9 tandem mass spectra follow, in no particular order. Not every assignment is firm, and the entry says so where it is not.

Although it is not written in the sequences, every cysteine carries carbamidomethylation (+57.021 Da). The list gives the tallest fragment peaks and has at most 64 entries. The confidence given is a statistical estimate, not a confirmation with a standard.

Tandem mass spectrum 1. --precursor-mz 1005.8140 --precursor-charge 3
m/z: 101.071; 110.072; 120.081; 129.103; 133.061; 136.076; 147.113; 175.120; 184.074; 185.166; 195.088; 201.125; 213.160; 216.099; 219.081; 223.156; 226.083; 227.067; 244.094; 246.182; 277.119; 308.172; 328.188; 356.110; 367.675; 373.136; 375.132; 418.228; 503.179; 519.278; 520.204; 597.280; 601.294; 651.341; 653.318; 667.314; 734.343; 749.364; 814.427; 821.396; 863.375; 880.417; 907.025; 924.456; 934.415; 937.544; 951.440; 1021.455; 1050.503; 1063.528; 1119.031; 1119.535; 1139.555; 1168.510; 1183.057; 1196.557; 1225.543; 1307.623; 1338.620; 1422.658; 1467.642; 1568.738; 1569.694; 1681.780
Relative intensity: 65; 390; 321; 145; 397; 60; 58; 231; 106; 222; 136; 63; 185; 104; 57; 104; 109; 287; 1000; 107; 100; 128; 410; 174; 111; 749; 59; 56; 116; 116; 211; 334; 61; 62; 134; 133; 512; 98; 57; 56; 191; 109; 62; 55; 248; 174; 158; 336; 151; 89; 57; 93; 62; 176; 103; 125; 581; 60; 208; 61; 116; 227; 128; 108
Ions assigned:
| m/z | ion |
|---|---|
| 175.120 | y1 |
| 597.280 | y5 |
| 734.343 | y6 |
| 367.675 | y6^2 |
| 863.375 | y7 |
| 934.415 | y8 |
| 1021.455 | y9 |
| 1168.510 | y10 |
| 1225.543 | y11 |
| 1338.620 | y12 |
| 1467.642 | y13 |
| 1568.738 | y14 |
| 1681.780 | y15 |
| 1063.528 | y19^2 |
| 924.456 | y24^3 |
| 244.094 | b2 |
| 373.136 | b3 |
| 520.204 | b4 |
| 1139.555 | b9 |
| 1196.557 | b10 |
| 667.314 | b11^2 |
| 1119.031 | y20-NH3^2 |
| 1183.057 | y21-NH3^2 |
| 226.083 | b2-H2O |
| 227.067 | b2-NH3 |
| 356.110 | b3-NH3 |
| 503.179 | b4-NH3 |
| 216.099 | a2 |
| 195.088 | int(GH) |
| 277.119 | int(EF) |
| 308.172 | int(HLG) |
| 101.071 | immonium Q |
| 110.072 | immonium H |
| 120.081 | immonium F |
| 1119.535 | y20-NH3^2 M+1 |
Ranking:
1. DQEFLQQHLGHITELGFSAEHGSFMR picked at isotope +1 | 99%
Elemental formula: C133H196N38O41S; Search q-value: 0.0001; Taxon: Neurospora crassa; Residues whose order the peaks leave open: D1-Q2, L5-Q7, H8-L9, G22-M25

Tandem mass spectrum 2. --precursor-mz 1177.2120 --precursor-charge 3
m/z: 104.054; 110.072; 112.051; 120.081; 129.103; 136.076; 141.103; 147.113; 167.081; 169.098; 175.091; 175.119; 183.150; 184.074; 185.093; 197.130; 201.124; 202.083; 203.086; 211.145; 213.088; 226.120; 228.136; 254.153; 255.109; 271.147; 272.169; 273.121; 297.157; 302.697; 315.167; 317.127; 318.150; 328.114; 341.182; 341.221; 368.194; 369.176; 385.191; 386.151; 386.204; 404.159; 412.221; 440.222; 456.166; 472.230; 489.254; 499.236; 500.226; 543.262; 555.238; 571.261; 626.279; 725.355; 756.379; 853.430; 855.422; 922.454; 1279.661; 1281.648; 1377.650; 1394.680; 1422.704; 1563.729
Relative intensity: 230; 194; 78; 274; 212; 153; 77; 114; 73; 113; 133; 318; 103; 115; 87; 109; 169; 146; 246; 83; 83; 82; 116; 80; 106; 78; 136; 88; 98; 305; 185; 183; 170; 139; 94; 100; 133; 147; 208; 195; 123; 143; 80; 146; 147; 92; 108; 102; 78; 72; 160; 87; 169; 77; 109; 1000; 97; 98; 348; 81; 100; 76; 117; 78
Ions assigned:
| m/z | ion |
|---|---|
| 175.119 | y1 |
| 756.379 | y7 |
| 853.430 | y8 |
| 1377.650 | y12 |
| 203.086 | b2 |
| 317.127 | b3 |
| 404.159 | b4 |
| 922.454 | y9-H3PO4 |
| 1279.661 | y12-H3PO4 |
| 386.151 | b4-H2O |
| 499.236 | b5-H2O |
| 500.226 | b5-NH3 |
| 571.261 | b6-NH3 |
| 1394.680 | b14-NH3 |
| 175.091 | a2 |
| 141.103 | int(AP-CO) |
| 169.098 | int(AP) |
| 184.074 | int(NS-H2O) |
| 185.093 | int(PD-CO) |
| 201.124 | int(SL) |
| 202.083 | int(NS) |
| 213.088 | int(PD) |
| 228.136 | int(QV) |
| 255.109 | int(ANS-H2O) |
| 273.121 | int(ANS) |
| 297.157 | int(NSL-H2O) |
| 315.167 | int(NSL) |
| 328.114 | int(PDD) |
| 386.204 | int(ANSL) |
| 626.279 | int(PDDQVA) |
| 104.054 | immonium M |
| 110.072 | immonium H |
| 120.081 | immonium F |
Ranking:
1. MANSLAPDDQVAVVTASDLHDPFLS[+79.9663]PPGQNNAR picked at isotope +2 | 80%
2. MANSLAPDDQ[+0.9840]VAVVTASDLHDPFLS[+79.9663]PPGQNNAR picked at isotope +1 | 10%
The extra dalton could be deamidation or an isotope peak.
Taxon: Neurospora crassa

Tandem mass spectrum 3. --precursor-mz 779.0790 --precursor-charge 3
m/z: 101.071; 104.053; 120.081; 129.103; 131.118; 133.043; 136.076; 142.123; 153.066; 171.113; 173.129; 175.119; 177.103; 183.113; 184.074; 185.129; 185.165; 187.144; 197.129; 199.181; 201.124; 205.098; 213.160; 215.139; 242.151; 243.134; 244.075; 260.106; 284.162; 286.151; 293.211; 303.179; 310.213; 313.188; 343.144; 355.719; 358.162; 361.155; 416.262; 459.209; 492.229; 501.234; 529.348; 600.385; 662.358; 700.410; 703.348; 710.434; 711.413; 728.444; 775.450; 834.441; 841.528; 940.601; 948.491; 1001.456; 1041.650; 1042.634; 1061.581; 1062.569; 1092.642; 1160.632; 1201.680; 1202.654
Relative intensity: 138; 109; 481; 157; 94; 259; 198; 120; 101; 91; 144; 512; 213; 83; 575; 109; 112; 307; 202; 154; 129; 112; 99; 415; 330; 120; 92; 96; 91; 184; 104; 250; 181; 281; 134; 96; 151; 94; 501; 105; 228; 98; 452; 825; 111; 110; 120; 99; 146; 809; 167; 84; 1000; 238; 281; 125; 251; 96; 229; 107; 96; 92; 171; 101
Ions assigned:
| m/z | ion |
|---|---|
| 175.119 | y1 |
| 303.179 | y2 |
| 416.262 | y3 |
| 529.348 | y4 |
| 600.385 | y5 |
| 728.444 | y6 |
| 841.528 | y7 |
| 940.601 | y8 |
| 1041.650 | y9 |
| 1201.680 | y10 |
| 215.139 | b2 |
| 286.151 | y2-NH3 |
| 711.413 | y6-NH3 |
| 197.129 | b2-H2O |
| 310.213 | b3-H2O |
| 1001.456 | b9-H2O |
| 187.144 | a2 |
| 173.129 | int(SL-CO) |
| 183.113 | int(SL-H2O) |
| 185.129 | int(AI) |
| 185.165 | int(VL-CO) |
| 201.124 | int(SL) |
| 213.160 | int(VL) |
| 242.151 | int(LQ) |
| 243.134 | int(LE) |
| 260.106 | int(MQ) |
| 313.188 | int(LQA) |
| 343.144 | int(MQT-H2O) |
| 358.162 | int(LED) |
| 361.155 | int(MQT) |
| 459.209 | int(TLED) |
| 101.071 | immonium Q |
| 104.053 | immonium M |
| 133.043 | immonium C(cam) |
Ranking:
1. ITLEDMQTSLCTVLQAIIQR picked at isotope +2 | 98%
Elemental formula: C99H173N27O33S2; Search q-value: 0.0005; Taxon: Neurospora crassa; Residues whose order the peaks leave open: I1-T2, L3-L10

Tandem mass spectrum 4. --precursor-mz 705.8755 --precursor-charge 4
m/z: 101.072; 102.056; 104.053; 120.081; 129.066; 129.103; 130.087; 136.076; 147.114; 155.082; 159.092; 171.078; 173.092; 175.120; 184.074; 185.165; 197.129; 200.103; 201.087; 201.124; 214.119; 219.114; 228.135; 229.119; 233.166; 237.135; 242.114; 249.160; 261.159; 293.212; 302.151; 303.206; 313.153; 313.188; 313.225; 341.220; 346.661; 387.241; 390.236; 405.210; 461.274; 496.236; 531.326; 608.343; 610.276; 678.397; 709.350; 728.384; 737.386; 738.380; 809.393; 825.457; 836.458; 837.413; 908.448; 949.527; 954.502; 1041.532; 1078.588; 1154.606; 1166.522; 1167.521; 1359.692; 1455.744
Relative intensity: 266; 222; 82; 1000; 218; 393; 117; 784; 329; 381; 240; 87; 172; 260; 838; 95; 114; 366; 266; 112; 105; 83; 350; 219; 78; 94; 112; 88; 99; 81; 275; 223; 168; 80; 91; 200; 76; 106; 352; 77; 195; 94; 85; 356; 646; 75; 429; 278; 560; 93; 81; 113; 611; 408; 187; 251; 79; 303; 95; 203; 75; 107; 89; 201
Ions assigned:
| m/z | ion |
|---|---|
| 175.120 | y1 |
| 531.326 | y4 |
| 678.397 | y5 |
| 825.457 | y6 |
| 954.502 | y7 |
| 1041.532 | y8 |
| 1154.606 | y9 |
| 1455.744 | y12 |
| 728.384 | y12^2 |
| 129.066 | b2 |
| 200.103 | b3 |
| 101.072 | a2 |
| 228.135 | int(LGG) |
| 302.151 | int(PGF) |
| 341.220 | int(LGGL) |
| 405.210 | int(AYLG) |
| 102.056 | immonium E |
| 120.081 | immonium F |
| 136.076 | immonium Y |
Ranking:
1. GAAYLGGLIFAATSAPGFISEFFVEKR picked at isotope +1 | 90%
Elemental formula: C134H199N31O36; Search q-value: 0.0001; Taxon: Neurospora crassa; Residues whose order the peaks leave open: G1-A2, Y4-A15, P16-F18, V24-K26

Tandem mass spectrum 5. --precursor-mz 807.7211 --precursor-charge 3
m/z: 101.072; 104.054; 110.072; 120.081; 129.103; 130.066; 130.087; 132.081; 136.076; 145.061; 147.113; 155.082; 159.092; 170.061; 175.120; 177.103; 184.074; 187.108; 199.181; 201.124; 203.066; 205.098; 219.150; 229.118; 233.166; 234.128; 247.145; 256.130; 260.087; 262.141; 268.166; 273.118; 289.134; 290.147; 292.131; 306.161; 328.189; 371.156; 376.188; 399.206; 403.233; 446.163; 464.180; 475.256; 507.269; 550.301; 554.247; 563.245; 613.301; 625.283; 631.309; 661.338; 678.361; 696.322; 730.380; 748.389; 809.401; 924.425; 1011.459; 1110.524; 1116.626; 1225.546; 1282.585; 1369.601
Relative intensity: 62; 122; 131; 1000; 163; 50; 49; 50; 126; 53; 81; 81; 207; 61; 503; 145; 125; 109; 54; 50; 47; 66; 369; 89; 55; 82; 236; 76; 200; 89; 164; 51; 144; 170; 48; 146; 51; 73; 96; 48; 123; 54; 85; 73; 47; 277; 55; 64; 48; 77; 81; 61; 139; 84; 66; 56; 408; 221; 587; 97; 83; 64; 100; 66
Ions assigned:
| m/z | ion |
|---|---|
| 175.120 | y1 |
| 290.147 | y2 |
| 403.233 | y3 |
| 550.301 | y4 |
| 678.361 | y5 |
| 809.401 | y6 |
| 924.425 | y7 |
| 1011.459 | y8 |
| 1110.524 | y9 |
| 1225.546 | y10 |
| 1282.585 | y11 |
| 1369.601 | y12 |
| 247.145 | b2 |
| 475.256 | b4 |
| 748.389 | b7 |
| 273.118 | y2-NH3 |
| 661.338 | y5-NH3 |
| 631.309 | b6-H2O |
| 730.380 | b7-H2O |
| 219.150 | a2 |
| 145.061 | int(SG) |
| 177.103 | int(GF-CO) |
| 187.108 | int(SV) |
| 201.124 | int(LD-CO) |
| 203.066 | int(DS) |
| 205.098 | int(GF) |
| 229.118 | int(LD) |
| 260.087 | int(SGD) |
| 292.131 | int(GFS) |
| 376.188 | int(FLD) |
| 101.072 | immonium Q |
| 104.054 | immonium M |
| 120.081 | immonium F |
Ranking:
1. VFLDSSVVGFSGDVSDMQFLDR picked at isotope +1 | 99%
Elemental formula: C107H162N26O36S; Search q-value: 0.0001; Taxon: Neurospora crassa; Residues whose order the peaks leave open: V1-F2, L3-D4, S5-V7, V8-F10

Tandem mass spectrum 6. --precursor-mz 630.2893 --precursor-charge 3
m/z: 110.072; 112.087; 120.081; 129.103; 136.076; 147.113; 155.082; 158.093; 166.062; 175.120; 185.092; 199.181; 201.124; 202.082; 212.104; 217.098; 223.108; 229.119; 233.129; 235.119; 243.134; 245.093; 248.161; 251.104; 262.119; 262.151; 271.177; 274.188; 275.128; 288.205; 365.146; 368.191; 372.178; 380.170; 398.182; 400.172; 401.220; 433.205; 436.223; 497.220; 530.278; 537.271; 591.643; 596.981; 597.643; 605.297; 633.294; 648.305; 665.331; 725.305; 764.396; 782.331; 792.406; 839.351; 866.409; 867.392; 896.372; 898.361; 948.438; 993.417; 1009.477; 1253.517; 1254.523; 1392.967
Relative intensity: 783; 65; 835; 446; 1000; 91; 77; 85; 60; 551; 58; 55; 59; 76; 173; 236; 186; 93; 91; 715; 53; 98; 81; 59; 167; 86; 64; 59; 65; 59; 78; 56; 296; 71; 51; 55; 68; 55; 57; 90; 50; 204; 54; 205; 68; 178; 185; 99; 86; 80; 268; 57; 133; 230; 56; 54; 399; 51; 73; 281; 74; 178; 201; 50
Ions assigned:
| m/z | ion |
|---|---|
| 175.120 | y1 |
| 725.305 | y7 |
| 782.331 | y8 |
| 839.351 | y9 |
| 896.372 | y10 |
| 993.417 | y11 |
| 497.220 | y11^2 |
| 1253.517 | y13 |
| 262.119 | b2 |
| 633.294 | b5 |
| 158.093 | y1-NH3 |
| 245.093 | b2-NH3 |
| 605.297 | a5 |
| 155.082 | int(PG) |
| 202.082 | int(GGS) |
| 212.104 | int(NP) |
| 235.119 | int(PH) |
| 275.128 | int(HH) |
| 372.178 | int(PHH) |
| 398.182 | int(HPY) |
| 110.072 | immonium H |
| 112.087 | immonium R-NH3 |
| 120.081 | immonium F |
| 136.076 | immonium Y |
| 1254.523 | y13 M+1 |
Ranking:
1. FNPHHPYPGGGGGSSMMR picked at isotope +3 | 90%
Elemental formula: C81H116N26O23S2; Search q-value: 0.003; Taxon: Neurospora crassa; Residues whose order the peaks leave open: F1-N2, P3-H5, P6-Y7, G12-M17

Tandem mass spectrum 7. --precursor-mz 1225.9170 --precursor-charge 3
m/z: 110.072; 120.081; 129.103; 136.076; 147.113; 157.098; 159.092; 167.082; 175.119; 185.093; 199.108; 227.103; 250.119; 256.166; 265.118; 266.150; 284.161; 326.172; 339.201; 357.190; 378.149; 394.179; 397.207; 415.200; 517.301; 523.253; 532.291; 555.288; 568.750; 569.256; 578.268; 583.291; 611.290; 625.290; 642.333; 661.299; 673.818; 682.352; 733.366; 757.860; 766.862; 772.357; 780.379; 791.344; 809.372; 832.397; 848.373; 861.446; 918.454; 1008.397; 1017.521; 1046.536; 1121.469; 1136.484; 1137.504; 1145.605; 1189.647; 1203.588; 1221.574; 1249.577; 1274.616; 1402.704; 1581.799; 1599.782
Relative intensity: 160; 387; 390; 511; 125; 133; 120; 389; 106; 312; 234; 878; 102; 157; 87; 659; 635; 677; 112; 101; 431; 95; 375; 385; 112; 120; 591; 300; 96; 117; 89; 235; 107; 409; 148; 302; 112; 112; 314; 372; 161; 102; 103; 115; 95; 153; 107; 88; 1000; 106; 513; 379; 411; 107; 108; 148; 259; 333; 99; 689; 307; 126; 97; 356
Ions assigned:
| m/z | ion |
|---|---|
| 147.113 | y1 |
| 517.301 | y4 |
| 733.366 | y6 |
| 861.446 | y7 |
| 918.454 | y8 |
| 1017.521 | y9 |
| 1203.588 | y10 |
| 1274.616 | y11 |
| 1599.782 | y14 |
| 642.333 | b6 |
| 1136.484 | b10 |
| 568.750 | b10^2 |
| 1249.577 | b11 |
| 625.290 | b11^2 |
| 673.818 | b12^2 |
| 766.862 | b14^2 |
| 832.397 | b15^2 |
| 129.103 | y1-H2O |
| 1581.799 | y14-H2O |
| 757.860 | b14-H2O^2 |
| 1221.574 | a11 |
| 266.150 | int(PSV-H2O) |
| 284.161 | int(PSV) |
| 326.172 | int(PEV) |
| 357.190 | int(VAW) |
| 394.179 | int(VMY) |
| 397.207 | int(PEVA) |
| 415.200 | int(PSVM) |
| 682.352 | int(PEVAWV) |
| 110.072 | immonium H |
| 120.081 | immonium F |
| 136.076 | immonium Y |
| 159.092 | immonium W |
| 569.256 | b10^2 M+1 |
Ranking:
1. KGYGHVNYGCIPSVMYTFPEVAWVGQSEQELK picked at isotope +2 | 90%
Elemental formula: C167H245N41O49S2; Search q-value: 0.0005; Taxon: Neurospora crassa; Residues whose order the peaks leave open: K1-V6, N7-C10, S13-V14, Y16-F18, P19-V21, S27-E28, Q29-L31

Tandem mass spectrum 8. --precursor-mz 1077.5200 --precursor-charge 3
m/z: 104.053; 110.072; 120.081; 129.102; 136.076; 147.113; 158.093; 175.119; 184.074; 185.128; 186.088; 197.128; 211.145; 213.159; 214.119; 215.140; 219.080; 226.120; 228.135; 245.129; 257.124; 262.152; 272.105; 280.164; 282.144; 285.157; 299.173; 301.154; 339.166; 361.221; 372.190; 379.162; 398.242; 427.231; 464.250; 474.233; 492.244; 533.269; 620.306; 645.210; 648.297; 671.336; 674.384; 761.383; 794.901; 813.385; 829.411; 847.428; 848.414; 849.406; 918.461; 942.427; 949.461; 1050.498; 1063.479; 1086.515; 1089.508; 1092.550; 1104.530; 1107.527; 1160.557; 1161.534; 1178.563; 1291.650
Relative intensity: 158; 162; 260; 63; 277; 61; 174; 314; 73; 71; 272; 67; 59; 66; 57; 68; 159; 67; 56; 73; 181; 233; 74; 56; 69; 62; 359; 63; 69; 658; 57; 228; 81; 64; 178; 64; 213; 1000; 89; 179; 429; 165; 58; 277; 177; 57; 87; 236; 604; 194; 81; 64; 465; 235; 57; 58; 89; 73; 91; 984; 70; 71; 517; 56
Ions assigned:
| m/z | ion |
|---|---|
| 175.119 | y1 |
| 262.152 | y2 |
| 361.221 | y3 |
| 533.269 | y5 |
| 648.297 | y6 |
| 761.383 | y7 |
| 848.414 | y8 |
| 949.461 | y9 |
| 1050.498 | y10 |
| 1107.527 | y11 |
| 1178.563 | y12 |
| 1291.650 | y13 |
| 379.162 | b4 |
| 492.244 | b5 |
| 620.306 | b6 |
| 847.428 | b8 |
| 918.461 | b9 |
| 1104.530 | b11 |
| 158.093 | y1-NH3 |
| 245.129 | y2-NH3 |
| 372.190 | y7-H2O^2 |
| 1089.508 | y11-H2O |
| 1160.557 | y12-H2O |
| 1161.534 | y12-NH3 |
| 474.233 | b5-H2O |
| 829.411 | b8-H2O |
| 1086.515 | b11-H2O |
| 464.250 | a5 |
| 185.128 | int(LA) |
| 186.088 | int(NA) |
| 214.119 | int(VN) |
| 219.080 | int(MS) |
| 228.135 | int(QV) |
| 257.124 | int(QQ) |
| 285.157 | int(VNA) |
| 299.173 | int(GIQ) |
| 427.231 | int(GIQQ) |
| 104.053 | immonium M |
| 136.076 | immonium Y |
Ranking:
1. ASYGIQQVAGELSVNAMSMLAGTTSLDGDVSR picked at isotope +2 | 95%
2. ASYGIQQVAGELSVN[+0.9840]AMSMLAGTTSLDGDVSR picked at isotope +1 | 5%
The extra dalton could be deamidation or an isotope peak.
Elemental formula: C134H222N38O50S2; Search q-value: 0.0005; Taxon: Neurospora crassa; Residues whose order the peaks leave open: A1-G4, Q7-V8, G10-E11, L12-M19, G28-D29

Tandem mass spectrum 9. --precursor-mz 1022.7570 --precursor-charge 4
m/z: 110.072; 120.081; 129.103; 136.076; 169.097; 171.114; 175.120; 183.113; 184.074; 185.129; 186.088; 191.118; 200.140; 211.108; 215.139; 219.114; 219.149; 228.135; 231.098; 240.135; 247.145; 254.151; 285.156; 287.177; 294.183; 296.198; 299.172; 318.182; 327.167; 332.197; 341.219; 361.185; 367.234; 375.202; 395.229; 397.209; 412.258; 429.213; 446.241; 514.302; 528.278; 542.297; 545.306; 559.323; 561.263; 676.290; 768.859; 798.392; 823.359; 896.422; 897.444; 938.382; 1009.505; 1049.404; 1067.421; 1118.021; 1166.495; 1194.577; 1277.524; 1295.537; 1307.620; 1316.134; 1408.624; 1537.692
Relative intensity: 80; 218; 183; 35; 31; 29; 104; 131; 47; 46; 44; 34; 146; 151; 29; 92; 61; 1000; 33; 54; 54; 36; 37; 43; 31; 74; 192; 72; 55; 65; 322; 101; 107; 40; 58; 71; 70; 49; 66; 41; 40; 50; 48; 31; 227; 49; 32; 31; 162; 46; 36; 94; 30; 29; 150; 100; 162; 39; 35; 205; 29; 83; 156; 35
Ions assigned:
| m/z | ion |
|---|---|
| 175.120 | y1 |
| 361.185 | y3 |
| 561.263 | y5 |
| 676.290 | y6 |
| 823.359 | y7 |
| 938.382 | y8 |
| 1067.421 | y9 |
| 1166.495 | y10 |
| 1295.537 | y11 |
| 1408.624 | y12 |
| 768.859 | y13^2 |
| 1118.021 | y19^2 |
| 1316.134 | y23^2 |
| 228.135 | b2 |
| 341.219 | b3 |
| 412.258 | b4 |
| 559.323 | b5 |
| 1049.404 | y9-H2O |
| 1277.524 | y11-H2O |
| 1307.620 | y23-NH3^2 |
| 211.108 | b2-NH3 |
| 395.229 | b4-NH3 |
| 542.297 | b5-NH3 |
| 200.140 | a2 |
| 169.097 | int(PA) |
| 171.114 | int(VA) |
| 185.129 | int(LA) |
| 186.088 | int(AN) |
| 191.118 | int(AF-CO) |
| 215.139 | int(IT) |
| 219.114 | int(AF) |
| 219.149 | int(FV-CO) |
| 231.098 | int(TE) |
| 247.145 | int(FV) |
| 285.156 | int(VAN) |
| 299.172 | int(NLA) |
| 318.182 | int(AFV) |
| 332.197 | int(LAF) |
| 375.202 | int(NLF) |
| 397.209 | int(PALD) |
| 446.241 | int(NLAF) |
| 110.072 | immonium H |
| 120.081 | immonium F |
Ranking:
1. LNLAFVANLFNTHPALDPITEEEKLEVEDFDAEGER picked at isotope +2 | 75%
2. LNLAFVAN[+0.9840]LFNTHPALDPITEEEKLEVEDFDAEGER picked at isotope +1 | 5%
3. LNLAFVANLFN[+0.9840]THPALDPITEEEKLEVEDFDAEGER picked at isotope +1 | 5%
The extra dalton could be deamidation or an isotope peak.
Taxon: Neurospora crassa

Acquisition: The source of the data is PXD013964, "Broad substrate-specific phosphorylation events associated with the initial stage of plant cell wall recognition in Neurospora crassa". Source organism: Neurospora crassa. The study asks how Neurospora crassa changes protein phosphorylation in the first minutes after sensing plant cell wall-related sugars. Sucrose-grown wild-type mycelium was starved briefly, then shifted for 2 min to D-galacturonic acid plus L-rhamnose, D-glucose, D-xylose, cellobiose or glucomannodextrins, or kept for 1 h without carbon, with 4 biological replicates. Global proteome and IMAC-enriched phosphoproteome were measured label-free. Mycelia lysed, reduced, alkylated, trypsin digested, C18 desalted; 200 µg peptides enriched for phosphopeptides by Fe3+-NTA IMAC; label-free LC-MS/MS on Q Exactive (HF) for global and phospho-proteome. The protease used was trypsin.